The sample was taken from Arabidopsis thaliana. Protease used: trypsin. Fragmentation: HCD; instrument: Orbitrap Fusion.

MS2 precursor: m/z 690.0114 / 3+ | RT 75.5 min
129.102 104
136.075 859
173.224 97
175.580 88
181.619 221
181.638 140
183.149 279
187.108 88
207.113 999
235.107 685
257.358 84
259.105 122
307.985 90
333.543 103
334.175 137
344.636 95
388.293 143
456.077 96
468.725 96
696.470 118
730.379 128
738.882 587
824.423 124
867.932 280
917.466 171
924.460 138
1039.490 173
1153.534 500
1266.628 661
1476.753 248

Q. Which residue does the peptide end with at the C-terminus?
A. The residue is lysine (K).

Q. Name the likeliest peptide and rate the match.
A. AYVSGNPILNDEEYDKLK, 0.99

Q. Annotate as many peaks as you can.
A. 129.10 y1-H2O | 136.08 Imm-Y | 187.11 VS internal | 207.11 a2 | 235.11 b2 | 259.11 SGN internal | 334.18 b3 | 388.29 y3 | 730.38 y12-NH3²⁺ | 738.88 y12²⁺ | 824.42 y14²⁺ | 867.93 y15²⁺ | 917.47 y16²⁺ | 924.46 y7 | 1039.49 y8 | 1153.53 y9 | 1266.63 y10 | 1476.75 y12